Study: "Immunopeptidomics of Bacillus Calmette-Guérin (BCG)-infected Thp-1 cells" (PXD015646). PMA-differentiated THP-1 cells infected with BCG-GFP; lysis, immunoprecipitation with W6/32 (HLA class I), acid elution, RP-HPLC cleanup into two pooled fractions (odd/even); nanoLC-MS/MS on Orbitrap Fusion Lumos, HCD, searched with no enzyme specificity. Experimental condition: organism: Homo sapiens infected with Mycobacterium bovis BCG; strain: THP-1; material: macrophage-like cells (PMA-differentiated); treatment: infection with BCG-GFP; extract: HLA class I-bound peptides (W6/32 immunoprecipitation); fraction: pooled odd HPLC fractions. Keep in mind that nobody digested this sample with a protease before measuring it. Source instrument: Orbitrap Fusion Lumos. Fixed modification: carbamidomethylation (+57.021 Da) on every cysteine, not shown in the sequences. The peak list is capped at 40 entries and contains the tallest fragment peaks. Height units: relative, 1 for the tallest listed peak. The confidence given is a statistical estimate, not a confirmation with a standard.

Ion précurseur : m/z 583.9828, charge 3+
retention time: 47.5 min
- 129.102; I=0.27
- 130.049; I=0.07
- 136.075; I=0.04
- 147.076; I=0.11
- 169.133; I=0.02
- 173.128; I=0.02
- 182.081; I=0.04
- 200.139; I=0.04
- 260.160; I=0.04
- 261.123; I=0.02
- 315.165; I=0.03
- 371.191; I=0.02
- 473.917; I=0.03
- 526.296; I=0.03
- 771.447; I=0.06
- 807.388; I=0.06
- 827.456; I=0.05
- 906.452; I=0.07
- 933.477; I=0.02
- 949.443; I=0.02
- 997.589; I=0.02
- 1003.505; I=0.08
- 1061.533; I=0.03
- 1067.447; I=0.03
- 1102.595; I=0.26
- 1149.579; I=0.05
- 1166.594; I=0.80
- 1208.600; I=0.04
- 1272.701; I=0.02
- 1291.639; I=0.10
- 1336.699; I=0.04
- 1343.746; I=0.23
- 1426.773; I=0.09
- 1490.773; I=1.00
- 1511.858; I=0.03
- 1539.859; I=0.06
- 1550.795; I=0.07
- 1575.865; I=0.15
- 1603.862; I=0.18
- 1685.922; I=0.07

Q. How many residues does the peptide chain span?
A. 16 residues long.

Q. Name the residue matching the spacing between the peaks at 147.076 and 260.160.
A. The spacing comes out at 113.084. That corresponds to leucine or isoleucine (L/I), residue mass 113.084.

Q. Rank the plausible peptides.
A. AKDVKFGADARALM[Oxidation]LQ
Confidence: near certain

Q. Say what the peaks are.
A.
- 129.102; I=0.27 none
- 130.049; I=0.07 y1-NH3
- 136.075; I=0.04 none
- 147.076; I=0.11 y1
- 169.133; I=0.02 none
- 173.128; I=0.02 none
- 182.081; I=0.04 none
- 200.139; I=0.04 b2
- 260.160; I=0.04 y2
- 261.123; I=0.02 int(LM[Oxidation])
- 315.165; I=0.03 b3
- 371.191; I=0.02 none
- 473.917; I=0.03 none
- 526.296; I=0.03 none
- 771.447; I=0.06 none
- 807.388; I=0.06 none
- 827.456; I=0.05 none
- 906.452; I=0.07 none
- 933.477; I=0.02 y8
- 949.443; I=0.02 none
- 997.589; I=0.02 none
- 1003.505; I=0.08 none
- 1061.533; I=0.03 y10
- 1067.447; I=0.03 none
- 1102.595; I=0.26 none
- 1149.579; I=0.05 none
- 1166.594; I=0.80 none
- 1208.600; I=0.04 y11
- 1272.701; I=0.02 y12-CH4SO
- 1291.639; I=0.10 none
- 1336.699; I=0.04 y12
- 1343.746; I=0.23 b13
- 1426.773; I=0.09 b14-CH4SO
- 1490.773; I=1.00 b14
- 1511.858; I=0.03 none
- 1539.859; I=0.06 b15-CH4SO
- 1550.795; I=0.07 y14
- 1575.865; I=0.15 a15
- 1603.862; I=0.18 b15
- 1685.922; I=0.07 none

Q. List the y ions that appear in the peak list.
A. y1, y2, y8, y10, y11, y12 and y14.

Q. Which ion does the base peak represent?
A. m/z 1490.773 represents b14, namely the first 14 residues (AKDVKFGADARALM), charge 1+.

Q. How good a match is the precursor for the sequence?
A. The m/z calculates to 583.9821, so the error is +1.3 ppm.

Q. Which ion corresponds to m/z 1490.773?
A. m/z 1490.773 corresponds to b14, i.e. the first 14 residues (AKDVKFGADARALM), charge 1+.